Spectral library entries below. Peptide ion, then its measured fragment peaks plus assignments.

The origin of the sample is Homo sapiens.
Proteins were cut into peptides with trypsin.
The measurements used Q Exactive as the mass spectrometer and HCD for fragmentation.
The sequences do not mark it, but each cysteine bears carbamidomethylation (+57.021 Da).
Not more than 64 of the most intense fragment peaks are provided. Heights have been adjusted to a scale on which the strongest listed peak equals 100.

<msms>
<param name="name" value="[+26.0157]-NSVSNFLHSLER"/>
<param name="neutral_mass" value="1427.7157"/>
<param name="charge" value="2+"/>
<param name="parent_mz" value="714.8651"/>
<mz_values>110.072 113.060 113.071 129.055 129.102 130.065 131.070 133.086 136.076 141.066 147.102 149.081 155.070 159.091 161.117 175.119 177.112 182.093 183.077 200.103 202.083 205.107 210.026 210.087 216.196 223.119 228.098 235.145 261.160 281.162 282.145 289.154 299.171 304.162 306.186 309.155 316.162 327.166 396.188 414.200 417.248 446.271 504.277 510.232 551.785 560.280 641.336 644.836 658.289 659.350 675.310 684.830 706.353 734.419 754.421 760.426 901.487 1015.528 1084.547 1085.544 1102.562 1112.545 1201.633 1202.621</mz_values>
<intensity_values>6 4 6 6 3 3 15 12 10 3 7 11 3 3 4 15 3 3 7 16 3 4 7 31 4 5 36 3 8 5 5 5 10 3 4 13 3 10 3 4 3 5 19 3 3 7 31 3 3 5 8 4 5 100 23 3 16 18 4 8 75 3 18 6</intensity_values>
<assignment>"imm H" "" "a1" "" "" "" "" "" "" "b1" "" "" "" "" "" "y1" "" "" "" "a2" "internal-SN" "" "" "b2-H2O" "" "" "b2" "" "internal-FL" "" "" "" "a3" "y2" "" "b3-H2O" "" "b3" "b4-H2O" "b4" "y3" "" "y4" "b5-H2O" "y9^2" "" "y5" "y11^2" "b6-NH3" "" "b6" "" "precursor-NH3^2" "" "y6" "" "y7" "y8" "y9-H2O" "y9-NH3" "y9" "" "y10" ""</assignment>
</msms>
Probability correct: 85%

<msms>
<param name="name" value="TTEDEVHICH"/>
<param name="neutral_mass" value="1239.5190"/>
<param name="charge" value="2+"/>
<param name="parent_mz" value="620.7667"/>
<mz_values>102.055 110.072 112.076 129.054 129.102 130.086 131.071 141.066 149.081 156.077 157.097 159.077 175.107 185.092 203.103 204.135 223.118 231.097 245.076 247.076 251.150 298.097 299.078 302.160 304.095 314.134 316.107 317.219 346.125 366.176 374.119 374.240 411.183 429.193 447.173 455.196 481.204 505.279 510.712 519.716 546.313 566.248 570.243 572.285 582.251 589.748 592.236 594.289 602.331 603.326 610.247 665.320 695.335 705.323 723.331 754.319 776.348 794.359 812.336 883.362 909.389 1020.416 1038.429 1139.471</mz_values>
<intensity_values>14 68 18 11 19 100 18 10 16 92 36 11 89 60 60 28 8 12 16 8 13 23 11 11 24 15 74 8 10 8 9 13 11 41 12 9 25 11 18 11 9 77 18 15 9 8 13 19 23 8 35 28 8 9 29 12 8 27 13 18 55 22 59 9</intensity_values>
<assignment>"imm E" "imm H" "" "" "" "" "" "" "" "y1" "" "" "a2" "b2-H2O" "b2" "" "" "internal-TE" "internal-ED" "" "internal-HI" "y2-H2O" "" "" "" "b3-H2O" "y2" "" "internal-TED" "internal-EVH" "internal-EDE" "" "y3-H2O" "y3" "b4" "y7^2" "internal-DEVH" "" "y8-H2O^2" "y8^2" "" "y4" "y9^2" "" "" "" "" "" "" "" "" "y5" "" "" "" "" "y6-H2O" "y6" "b7" "" "y7" "y8-H2O" "y8" "y9"</assignment>
</msms>
Probability correct: 99%

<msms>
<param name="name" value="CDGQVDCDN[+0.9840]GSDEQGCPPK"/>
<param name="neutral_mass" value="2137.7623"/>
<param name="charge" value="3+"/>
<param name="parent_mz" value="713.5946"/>
<mz_values>101.072 102.055 129.102 131.070 133.043 133.060 145.061 147.113 149.081 157.060 185.056 186.087 195.113 203.066 226.155 230.060 240.099 244.165 245.076 248.070 259.037 276.065 285.155 300.080 301.116 323.207 332.103 333.086 341.218 350.113 375.124 391.092 400.180 443.133 444.116 452.225 461.145 472.760 490.151 501.248 515.195 532.218 542.200 543.186 558.270 559.265 559.349 560.208 658.215 669.303 675.239 686.329 797.360 815.367 835.262 930.399 950.299 1017.431 1055.544 1074.452 1129.582 1189.480 1203.620 1304.502</mz_values>
<intensity_values>3 3 3 7 14 4 3 7 4 2 9 8 3 2 5 5 3 26 4 4 3 23 2 4 3 5 4 9 100 12 3 5 4 5 3 3 29 3 3 5 4 5 3 7 22 4 2 12 2 6 10 11 3 9 2 9 3 7 3 6 3 5 3 3</intensity_values>
<assignment>"imm Q" "imm E" "y1-H2O" "" "a1" "" "internal-GS" "y1" "" "" "internal-SD-H2O" "internal-GQ" "internal-PP" "internal-SD" "y2-H2O" "" "" "y2" "internal-DE" "a2" "" "b2" "internal-GQV" "" "internal-DGQ" "y3-H2O" "" "b3" "y3" "" "" "internal-DCD" "internal-DGQV" "b4-H2O" "b4-NH3" "" "b4" "" "" "y4" "" "a5" "b5-H2O" "b5-NH3" "y5" "" "" "b5" "b6-NH3" "y6-NH3" "b6" "y6" "y7-H2O" "y7" "" "y8" "b8" "y9" "" "y10" "" "y11" "" "y12"</assignment>
</msms>
Probability correct: 99%

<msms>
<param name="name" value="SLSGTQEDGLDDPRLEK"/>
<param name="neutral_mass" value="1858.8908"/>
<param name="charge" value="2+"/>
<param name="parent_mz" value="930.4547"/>
<mz_values>110.072 113.060 129.055 129.102 130.086 131.070 147.113 149.081 173.129 201.124 205.107 223.118 228.098 230.113 246.109 279.144 288.156 297.155 327.167 356.154 410.204 428.215 446.228 496.287 514.299 556.276 560.281 588.304 608.347 618.234 624.384 625.372 642.393 659.356 667.340 685.314 699.336 757.426 758.368 786.877 818.355 821.887 822.416 830.394 842.513 872.448 912.500 921.447 921.937 1007.492 1018.386 1042.552 1094.525 1157.579 1174.615 1175.611 1192.613 1218.514 1268.626 1286.622 1397.657 1414.680 1572.732 1659.770</mz_values>
<intensity_values>2 2 4 4 2 10 3 8 13 8 4 5 3 2 2 2 2 2 2 2 2 4 2 4 10 2 3 2 4 2 3 3 100 2 2 2 2 4 2 3 2 2 2 8 3 4 3 3 3 2 2 14 2 10 2 2 2 4 2 9 3 3 2 2</intensity_values>
<assignment>"" "" "" "y1-H2O" "y1-NH3" "" "y1" "" "a2" "b2" "" "" "internal-SGT-H2O" "internal-TQ" "internal-SGT" "" "b3" "" "b4-H2O" "" "" "b5-H2O" "b5" "internal-PRLE" "" "b6-H2O" "" "" "" "" "y5-H2O" "y5-NH3" "y5" "" "" "b7-H2O" "y12-NH3^2" "y6" "y13^2" "y14^2" "b8" "y15-NH3^2" "" "y15^2" "" "y7" "" "precursor-H2O^2" "precursor-NH3^2" "" "" "y9" "" "y10" "" "" "" "b12" "" "y11" "y12-NH3" "y12" "" "y15"</assignment>
</msms>
Probability correct: 99%